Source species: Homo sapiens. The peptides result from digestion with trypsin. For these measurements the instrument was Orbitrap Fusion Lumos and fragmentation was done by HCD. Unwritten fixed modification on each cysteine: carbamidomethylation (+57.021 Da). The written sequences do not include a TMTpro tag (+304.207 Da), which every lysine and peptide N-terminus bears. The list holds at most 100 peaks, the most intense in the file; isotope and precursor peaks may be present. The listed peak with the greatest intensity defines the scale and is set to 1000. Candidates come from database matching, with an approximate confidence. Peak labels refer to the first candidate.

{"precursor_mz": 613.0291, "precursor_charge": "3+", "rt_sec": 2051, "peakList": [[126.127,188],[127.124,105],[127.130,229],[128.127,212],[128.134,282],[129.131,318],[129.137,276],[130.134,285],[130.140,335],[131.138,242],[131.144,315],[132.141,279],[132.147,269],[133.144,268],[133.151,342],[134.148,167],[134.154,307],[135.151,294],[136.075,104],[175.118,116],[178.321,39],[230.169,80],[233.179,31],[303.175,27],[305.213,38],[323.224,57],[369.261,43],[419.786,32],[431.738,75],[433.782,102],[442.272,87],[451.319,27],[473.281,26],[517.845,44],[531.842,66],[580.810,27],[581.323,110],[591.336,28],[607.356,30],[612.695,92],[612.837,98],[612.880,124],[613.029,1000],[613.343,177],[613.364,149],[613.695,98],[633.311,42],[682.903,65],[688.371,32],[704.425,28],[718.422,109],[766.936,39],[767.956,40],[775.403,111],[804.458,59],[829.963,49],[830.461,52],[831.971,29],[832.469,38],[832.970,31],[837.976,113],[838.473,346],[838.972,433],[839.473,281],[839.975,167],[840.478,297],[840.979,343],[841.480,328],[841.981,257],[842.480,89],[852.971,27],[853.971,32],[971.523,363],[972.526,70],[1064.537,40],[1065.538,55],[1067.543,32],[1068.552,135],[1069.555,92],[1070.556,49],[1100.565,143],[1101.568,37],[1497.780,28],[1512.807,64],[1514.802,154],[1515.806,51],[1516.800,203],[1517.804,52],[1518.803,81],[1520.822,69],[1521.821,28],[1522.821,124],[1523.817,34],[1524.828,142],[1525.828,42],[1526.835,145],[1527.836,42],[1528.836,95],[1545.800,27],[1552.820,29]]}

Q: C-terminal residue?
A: That is arginine (R).

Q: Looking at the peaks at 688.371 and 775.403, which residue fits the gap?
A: The match is serine (S): gap 87.032, residue mass 87.032.

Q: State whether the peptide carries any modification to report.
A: No reportable modification.

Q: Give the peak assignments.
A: 175.118 y1, 303.175 y2, 473.281 y4, 688.371 y6, 775.403 y7, 971.523 y9, 1100.565 y10, 369.261 b1++, 433.782 b2++, 531.842 b4++, 682.903 b7++, 718.422 b8++, 767.956 b9++, 607.356 precursor-NH3+++, 613.029 precursor+++, 305.213 intact tag, 126.127 reporter ion, 127.124 reporter ion, 127.130 reporter ion, 128.127 reporter ion, 128.134 reporter ion, 129.131 reporter ion, 129.137 reporter ion, 130.134 reporter ion, 130.140 reporter ion, 131.138 reporter ion, 131.144 reporter ion, 132.141 reporter ion, 132.147 reporter ion, 133.144 reporter ion, 133.151 reporter ion, 134.148 reporter ion, 134.154 reporter ion, 135.151 reporter ion, 613.364 precursor+++ isotope, 613.695 precursor+++ 2nd isotope, 972.526 y9 isotope, 1101.568 y10 isotope

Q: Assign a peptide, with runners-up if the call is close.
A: {"KEPVSTNAVQR": "very strong"}